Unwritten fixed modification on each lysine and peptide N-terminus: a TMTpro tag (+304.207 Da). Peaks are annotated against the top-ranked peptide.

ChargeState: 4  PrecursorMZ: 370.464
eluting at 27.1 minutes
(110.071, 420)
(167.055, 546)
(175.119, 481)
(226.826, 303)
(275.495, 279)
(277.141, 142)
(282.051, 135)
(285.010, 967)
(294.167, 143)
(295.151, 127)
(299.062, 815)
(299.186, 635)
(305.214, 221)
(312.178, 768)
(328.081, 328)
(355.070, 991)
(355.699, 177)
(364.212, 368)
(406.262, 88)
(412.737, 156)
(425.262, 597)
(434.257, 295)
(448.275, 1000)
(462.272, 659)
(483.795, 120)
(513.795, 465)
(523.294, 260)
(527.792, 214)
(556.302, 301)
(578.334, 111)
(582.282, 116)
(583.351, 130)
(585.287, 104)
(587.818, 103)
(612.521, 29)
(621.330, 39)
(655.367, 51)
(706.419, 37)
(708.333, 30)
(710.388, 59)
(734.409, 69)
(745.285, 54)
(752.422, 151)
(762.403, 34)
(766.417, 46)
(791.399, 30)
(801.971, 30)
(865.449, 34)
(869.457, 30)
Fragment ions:
y1 175.12
y2 312.18
y3 425.26
y4 556.30
y5 655.37
y6 752.42
y8^2+ 523.29
b1 434.26
b3^2+ 364.21
b4^2+ 412.74
b4^3+ 275.50
b5^2+ 462.27
b6^2+ 527.79
y2-18 294.17
y2-17 295.15
b3-17 710.39
b3-17^2+ 355.70
a1 406.26
imm(H) 110.07
tag ion 305.21
Possible peptides:
1) EHRPVMLHR (prob. 99%)
Mods: only the fixed ones; Chemical formula: C58[13C]7H108N20[15N]2O15S; Theoretical neutral mass: 1477.8261 Da; Explained intensity: 44%; Bonds covered: 7 of 8; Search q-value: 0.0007; Neutral mass: 1477.827 Da; Stretches of unproven order: H2-R3

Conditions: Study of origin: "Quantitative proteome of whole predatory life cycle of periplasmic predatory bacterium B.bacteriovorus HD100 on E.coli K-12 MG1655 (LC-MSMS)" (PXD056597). Species sampled: Bdellovibrio bacteriovorus HD100. Conditions of this sample: strain: HD100 and K-12 MG1655; material: cell pellet; genotype: wild type; medium: Ca/HEPES buffer. The protease used was trypsin. Instrument for these spectra: Orbitrap Fusion Lumos.